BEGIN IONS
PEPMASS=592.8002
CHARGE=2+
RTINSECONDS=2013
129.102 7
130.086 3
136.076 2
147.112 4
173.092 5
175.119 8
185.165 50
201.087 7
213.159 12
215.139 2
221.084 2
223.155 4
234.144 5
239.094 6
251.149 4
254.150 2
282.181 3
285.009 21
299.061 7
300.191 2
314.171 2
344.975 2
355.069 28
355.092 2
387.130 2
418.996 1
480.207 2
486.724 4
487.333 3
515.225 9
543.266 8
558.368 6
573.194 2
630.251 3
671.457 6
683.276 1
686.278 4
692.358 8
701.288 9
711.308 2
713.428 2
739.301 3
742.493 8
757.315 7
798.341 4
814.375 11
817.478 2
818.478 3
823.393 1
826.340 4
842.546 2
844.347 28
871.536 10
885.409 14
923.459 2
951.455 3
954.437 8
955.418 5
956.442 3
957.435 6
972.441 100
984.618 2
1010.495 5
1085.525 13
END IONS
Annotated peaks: 147.112 y1 +K | 234.144 y2 +S | 630.251 y5 +D[Cation:Na]MQ | 701.288 y6 +A | 814.375 y7 +L | 885.409 y8 +A | 972.441 y9 +S | 486.724 y9++ | 1085.525 y10 +I | 543.266 y10++ | 213.159 b2 +VI | 300.191 b3 +S | 692.358 b7 | 823.393 b8 +M | 951.455 b9 +Q | 129.102 y1-H2O | 130.086 y1-NH3 | 683.276 y6-H2O | 954.437 y9-H2O | 955.418 y9-NH3 | 282.181 b3-H2O | 185.165 a2 | 923.459 a9
Best match: VISALADMQSK with a sodium ion in place of a proton (+21.982 Da) (unlocalised)
Posterior probability: 0.90
Protein's organism: Homo sapiens | Neutral mass: 1183.586 Da

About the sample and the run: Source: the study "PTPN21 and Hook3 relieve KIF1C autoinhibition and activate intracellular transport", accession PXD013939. The sample is from Homo sapiens. Purified KIF1C-GFP (with or without PTPN21-FERM) crosslinked with BS3 or EDC/sulfo-NHS, quenched, reduced, alkylated, trypsin digested, C18 stage-tip desalted; nano LC-MS/MS on Orbitrap Fusion, HCD, top speed mode. Experimental condition: material: purified recombinant KIF1C-GFP with PTPN21 FERM domain; treatment: PTPN21 FERM domain; salt: 150 mM NaCl. Protease for the digest: trypsin. Spectra were acquired on Orbitrap Fusion.